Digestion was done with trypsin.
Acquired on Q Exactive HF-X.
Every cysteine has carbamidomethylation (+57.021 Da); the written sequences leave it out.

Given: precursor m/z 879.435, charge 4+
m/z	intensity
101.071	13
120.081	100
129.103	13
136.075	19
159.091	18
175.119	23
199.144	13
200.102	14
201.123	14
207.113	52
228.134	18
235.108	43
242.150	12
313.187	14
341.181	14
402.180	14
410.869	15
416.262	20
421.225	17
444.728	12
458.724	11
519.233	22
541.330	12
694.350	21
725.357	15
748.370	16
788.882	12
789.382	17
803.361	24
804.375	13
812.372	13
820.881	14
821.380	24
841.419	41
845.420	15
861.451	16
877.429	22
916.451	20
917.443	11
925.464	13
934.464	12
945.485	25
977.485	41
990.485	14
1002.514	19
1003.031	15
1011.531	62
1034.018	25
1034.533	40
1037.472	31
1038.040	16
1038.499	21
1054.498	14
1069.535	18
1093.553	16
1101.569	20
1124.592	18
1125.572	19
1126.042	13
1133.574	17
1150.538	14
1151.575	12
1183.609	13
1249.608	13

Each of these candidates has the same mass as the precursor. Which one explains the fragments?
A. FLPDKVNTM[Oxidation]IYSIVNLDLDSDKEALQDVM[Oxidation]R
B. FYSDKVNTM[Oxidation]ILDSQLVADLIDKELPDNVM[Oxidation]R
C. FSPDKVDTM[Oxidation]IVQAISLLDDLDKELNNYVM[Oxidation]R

C

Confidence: 90%
Peaks accounted for: immonium F (120.081); a2 (207.113); b2 (235.108); y16(2+) (977.485); b9 (1037.472); y17(2+) (1034.018); y16-CH4SO(2+) (945.485); y13(2+)+i (821.380); y1 (175.119); y14(2+) (877.429); b9(2+) (519.233); y19-CH4SO(2+) (1101.569); immonium Y (136.075); y18(2+) (1069.535); int. VQ (228.134); y3 (421.225); y19(2+) (1133.574); b7 (789.382); y6-CH4SO (748.370); y14-CH4SO(2+) (845.420); int. QAI (313.187); y8 (1054.498); b10 (1150.538); int. PDK (341.181); int. QA (200.102); int. IS (201.123); y13(2+) (820.881); y6 (812.372); b11 (1249.608); y7 (925.464); immonium Q (101.071); y13-CH4SO(2+) (788.882)